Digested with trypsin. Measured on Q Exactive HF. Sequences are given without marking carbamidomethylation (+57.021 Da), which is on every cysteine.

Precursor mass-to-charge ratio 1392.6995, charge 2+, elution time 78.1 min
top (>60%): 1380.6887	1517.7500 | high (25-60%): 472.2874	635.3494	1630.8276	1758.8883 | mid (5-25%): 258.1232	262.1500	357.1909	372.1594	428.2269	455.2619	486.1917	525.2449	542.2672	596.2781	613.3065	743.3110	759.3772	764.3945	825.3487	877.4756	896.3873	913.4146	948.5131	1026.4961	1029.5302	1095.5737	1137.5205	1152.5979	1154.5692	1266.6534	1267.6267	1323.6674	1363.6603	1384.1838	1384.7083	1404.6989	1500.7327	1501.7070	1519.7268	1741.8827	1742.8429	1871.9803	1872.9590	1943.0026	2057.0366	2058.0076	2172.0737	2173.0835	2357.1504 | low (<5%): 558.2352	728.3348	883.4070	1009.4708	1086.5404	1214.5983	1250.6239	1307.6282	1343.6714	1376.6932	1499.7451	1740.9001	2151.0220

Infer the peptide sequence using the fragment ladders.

The precursor at m/z 1392.6995, charge 2+, has a neutral mass of 2783.384 Da.

y fragments, read from the C-terminus, starting with one water and one proton (19.018):
y2 262.1500: +243.1322 = possibly D + K, or R + S
y4 472.2874: +210.1374 = possibly L/I + P
y5 635.3494: +163.0620 = Y
y6 764.3945: +129.0451 = E
y7 877.4756: +113.0811 = L/I
y8 948.5131: +71.0375 = A
y9 1095.5737: +147.0606 = F
y10 1152.5979: +57.0242 = G
y11 1266.6534: +114.0555 = N
y12 1323.6674: +57.0140 = G
y13 1380.6887: +57.0213 = G
y14 1517.7500: +137.0613 = H
y15 1630.8276: +113.0776 = L/I
y16 1758.8883: +128.0607 = Q
y17 1871.9803: +113.0920 = L/I
y18 1943.0026: +71.0223 = A
y19 2057.0366: +114.0340 = N
y20 2172.0737: +115.0371 = D
y22 2357.1504: +185.0767 = possibly A + N, or G + Q
The last y ion falls 427.24 short of MH+, which corresponds to a gap of unknown composition

With a proton (1.007) as the starting point, the b ladder from the N-terminus reads:
b? 357.1909: +356.1836 = a gap of unknown composition
b? 428.2269: +71.0360 = A
b? 542.2672: +114.0403 = N
b? 613.3065: +71.0393 = A
b? 728.3348: +115.0283 = D
b? 913.4146: +185.0798 = possibly A + N, or G + Q
b? 1026.4961: +113.0815 = L/I
b? 1154.5692: +128.0731 = Q
b? 1404.6989: +250.1297 = possibly H + L/I

Combined: <356.1836>ANADNALQLHGGNGFALEY<210.1374><243.1322>. These steps give only the mass of each gap. Any L could be I.

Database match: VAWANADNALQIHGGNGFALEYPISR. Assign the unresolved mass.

356.1836: VAW, 356.185 by calculation
210.1374: PI, 210.137 by calculation
243.1322: SR, 243.133 by calculation
Its calculated mass is 2783.378 Da, and the precursor gives 2783.384.

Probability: 99%
Explained peaks:
262.1500	y2
472.2874	y4
635.3494	y5
764.3945	y6
877.4756	y7
948.5131	y8
1095.5737	y9
1152.5979	y10
1266.6534	y11
1323.6674	y12
1380.6887	y13
1517.7500	y14
759.3772	y14++
1630.8276	y15
1758.8883	y16
1871.9803	y17
1943.0026	y18
2057.0366	y19
2172.0737	y20
1086.5404	y20++
2357.1504	y22
1214.5983	y23++
1307.6282	y24++
357.1909	b3
428.2269	b4
542.2672	b5
613.3065	b6
728.3348	b7
913.4146	b9
1026.4961	b10
1154.5692	b11
1267.6267	b12
1404.6989	b13
455.2619	y4-NH3
1363.6603	y13-NH3
1499.7451	y14-H2O
525.2449	b5-NH3
596.2781	b6-NH3
825.3487	b8-NH3
896.3873	b9-NH3
1009.4708	b10-NH3
1137.5205	b11-NH3
1250.6239	b12-NH3
1500.7327	b15-H2O
1501.7070	b15-NH3
1376.6932	a13
1384.1838	p-NH3++
258.1232	int. AW
2173.0835	y20 isotope